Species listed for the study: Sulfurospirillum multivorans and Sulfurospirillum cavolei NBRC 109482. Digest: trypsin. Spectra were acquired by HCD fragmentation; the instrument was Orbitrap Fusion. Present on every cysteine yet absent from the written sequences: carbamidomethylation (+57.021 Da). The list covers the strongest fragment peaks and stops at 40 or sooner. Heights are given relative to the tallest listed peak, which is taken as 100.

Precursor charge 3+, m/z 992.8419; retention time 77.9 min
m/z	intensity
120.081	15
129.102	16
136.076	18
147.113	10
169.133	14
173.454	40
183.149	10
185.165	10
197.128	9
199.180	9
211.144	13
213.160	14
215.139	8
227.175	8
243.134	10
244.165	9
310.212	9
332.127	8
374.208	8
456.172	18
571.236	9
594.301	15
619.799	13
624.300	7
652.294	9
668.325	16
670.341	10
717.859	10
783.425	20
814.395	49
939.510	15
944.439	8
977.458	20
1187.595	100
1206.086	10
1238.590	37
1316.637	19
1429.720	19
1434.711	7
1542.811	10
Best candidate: IVLNDDLPDENPVIIEPLYPENTEPK
Confidence in the match: 90%
PTMs: none; Formula: C134H210N30O46; Matched intensity: 79%; Bond coverage: 12 of 25; Organism: Sulfurospirillum multivorans; Order not fixed by the main ion series: I1-V2, L3-D6, P8-N11, P12-V13, P17-L18, P20-E24
Fragment annotation:
120.081	15	n/a
129.102	16	y1-H2O
136.076	18	imm Y
147.113	10	y1
169.133	14	internal PV-CO
173.454	40	n/a
183.149	10	internal LP-CO
185.165	10	a2
197.128	9	internal PV
199.180	9	internal II-CO
211.144	13	internal LP
213.160	14	b2
215.139	8	internal IE-CO
227.175	8	internal II
243.134	10	internal IE
244.165	9	y2
310.212	9	internal PVI
332.127	8	n/a
374.208	8	internal PLY
456.172	18	internal PDEN
571.236	9	internal PENTE
594.301	15	y10++
619.799	13	n/a
624.300	7	n/a
652.294	9	internal PDENPV
668.325	16	n/a
670.341	10	b6
717.859	10	n/a
783.425	20	b7
814.395	49	y7
939.510	15	n/a
944.439	8	n/a
977.458	20	y8
1187.595	100	y10
1206.086	10	n/a
1238.590	37	b11
1316.637	19	y11
1429.720	19	y12
1434.711	7	b13
1542.811	10	y13